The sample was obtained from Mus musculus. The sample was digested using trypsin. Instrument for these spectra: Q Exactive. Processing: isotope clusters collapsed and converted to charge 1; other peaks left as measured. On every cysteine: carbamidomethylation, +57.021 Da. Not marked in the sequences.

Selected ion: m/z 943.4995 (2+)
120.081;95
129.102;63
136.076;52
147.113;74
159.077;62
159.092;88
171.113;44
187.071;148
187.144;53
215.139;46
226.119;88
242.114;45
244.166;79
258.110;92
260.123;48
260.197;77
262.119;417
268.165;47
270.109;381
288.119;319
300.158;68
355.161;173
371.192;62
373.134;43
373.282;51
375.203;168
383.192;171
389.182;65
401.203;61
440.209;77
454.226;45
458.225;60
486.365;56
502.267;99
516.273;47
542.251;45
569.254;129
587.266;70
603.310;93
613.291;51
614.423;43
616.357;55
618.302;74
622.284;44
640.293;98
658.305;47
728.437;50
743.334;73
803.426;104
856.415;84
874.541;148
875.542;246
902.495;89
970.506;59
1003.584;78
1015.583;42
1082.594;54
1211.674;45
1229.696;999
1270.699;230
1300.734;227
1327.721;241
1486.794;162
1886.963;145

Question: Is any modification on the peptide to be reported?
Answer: Negative.

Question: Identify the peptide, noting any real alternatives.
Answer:
- DATLGEAPQEPYGALLLK (confidence 0.99)

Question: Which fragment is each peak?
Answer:
y1	147.113
y2	260.197
y3	373.282
y4	486.365
y6	614.423
y8	874.541
y9	1003.584
b2	187.071
b3	288.119
b4	401.203
b5	458.225
b6	587.266
b7	658.305
y1-H2O	129.102
y11-NH3	1211.674
b3-H2O	270.109
b4-H2O	383.192
b5-H2O	440.209
b6-H2O	569.254
b7-H2O	640.293
a2	159.077
a3	260.123
int. GEA	258.110
int. LGE	300.158
int. PQE	355.161
int. LGEA	371.192
int. PYGA	389.182
int. PYGAL	502.267
imm Y	136.076